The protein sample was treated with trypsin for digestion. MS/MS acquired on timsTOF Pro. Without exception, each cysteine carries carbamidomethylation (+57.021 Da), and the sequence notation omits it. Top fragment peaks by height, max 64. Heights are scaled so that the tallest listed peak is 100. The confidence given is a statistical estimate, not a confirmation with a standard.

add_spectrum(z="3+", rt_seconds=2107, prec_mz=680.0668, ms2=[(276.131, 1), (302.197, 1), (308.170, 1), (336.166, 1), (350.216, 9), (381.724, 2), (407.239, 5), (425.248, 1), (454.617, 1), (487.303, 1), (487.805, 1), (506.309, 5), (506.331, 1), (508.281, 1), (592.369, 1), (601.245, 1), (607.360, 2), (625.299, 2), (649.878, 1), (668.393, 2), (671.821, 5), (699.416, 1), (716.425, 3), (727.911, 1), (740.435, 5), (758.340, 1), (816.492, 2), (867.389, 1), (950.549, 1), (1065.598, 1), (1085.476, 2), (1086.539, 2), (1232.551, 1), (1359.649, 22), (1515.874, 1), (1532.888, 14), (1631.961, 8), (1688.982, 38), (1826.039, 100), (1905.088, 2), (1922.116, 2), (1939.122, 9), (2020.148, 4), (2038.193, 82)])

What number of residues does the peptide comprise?
19 residues long.

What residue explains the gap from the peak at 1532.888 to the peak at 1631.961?
The gap is 99.073, which matches valine (V), residue mass 99.068.

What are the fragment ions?
740.435 -> y7, 1065.598 -> y10, 716.425 -> y13(2+), 1532.888 -> y14, 1631.961 -> y15, 816.492 -> y15(2+), 1688.982 -> y16, 1826.039 -> y17, 1939.122 -> y18, 350.216 -> b3, 407.239 -> b4, 506.309 -> b5, 607.360 -> b6, 487.303 -> b9(2+), 592.369 -> b11(2+), 649.878 -> b12(2+), 699.416 -> b13(2+), 425.248 -> y4-NH3, 950.549 -> y9-H2O, 1515.874 -> y14-NH3, 1922.116 -> y18-NH3, 2038.193 -> precursor, 308.170 -> LHG internal, 487.805 -> b9(2+) iso1

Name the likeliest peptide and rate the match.
VLHGVTPIRPLDVQAPAVR - very high

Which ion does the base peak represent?
The identity of the m/z 1826.039 peak is y17: the last 17 residues (HGVTPIRPLDVQAPAVR), charge 1+.